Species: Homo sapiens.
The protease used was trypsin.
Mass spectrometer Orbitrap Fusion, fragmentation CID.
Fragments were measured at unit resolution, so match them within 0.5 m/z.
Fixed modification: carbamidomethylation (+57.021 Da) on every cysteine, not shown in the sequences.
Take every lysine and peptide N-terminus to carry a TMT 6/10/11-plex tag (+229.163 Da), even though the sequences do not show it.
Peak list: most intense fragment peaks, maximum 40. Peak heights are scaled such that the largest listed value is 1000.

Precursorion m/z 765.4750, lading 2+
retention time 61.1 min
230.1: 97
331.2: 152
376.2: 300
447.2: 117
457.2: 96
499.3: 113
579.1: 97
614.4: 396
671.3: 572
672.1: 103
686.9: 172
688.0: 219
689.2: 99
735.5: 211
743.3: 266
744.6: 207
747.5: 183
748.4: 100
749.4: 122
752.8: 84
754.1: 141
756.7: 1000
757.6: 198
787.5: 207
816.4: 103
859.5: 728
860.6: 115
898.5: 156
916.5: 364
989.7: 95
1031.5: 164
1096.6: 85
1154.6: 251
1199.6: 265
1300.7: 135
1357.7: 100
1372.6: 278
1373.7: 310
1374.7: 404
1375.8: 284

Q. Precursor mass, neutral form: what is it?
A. With 1.00728 as the proton mass, (m/z − 1.00728) × 2 = 1528.935 Da.

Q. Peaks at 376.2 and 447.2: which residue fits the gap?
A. The interval measures 71.0 and matches alanine (A), residue mass 71.0.

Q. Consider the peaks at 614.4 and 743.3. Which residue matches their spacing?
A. The spacing comes out at 128.9. That corresponds to glutamate (E), residue mass 129.0.

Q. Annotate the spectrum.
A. y1 at 376.2, y2 at 447.2, y5 at 787.5, y6 at 916.5, y7 at 1031.5, b2 at 499.3, b3 at 614.4, b4 at 743.3, b8 at 1154.6, y6-H2O at 898.5, precursor-H2O 2+ at 756.7

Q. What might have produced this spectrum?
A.
1. LRDEINLAK (prob. 0.99)

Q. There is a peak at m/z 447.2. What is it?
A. Assignment for m/z 447.2: y2, i.e. the last 2 residues (AK), charge 1+.

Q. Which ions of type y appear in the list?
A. y1, y2, y5, y6 and y7.

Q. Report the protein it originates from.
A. Stromal interaction molecule 1 (STIM1, Q13586), residues 286 to 294.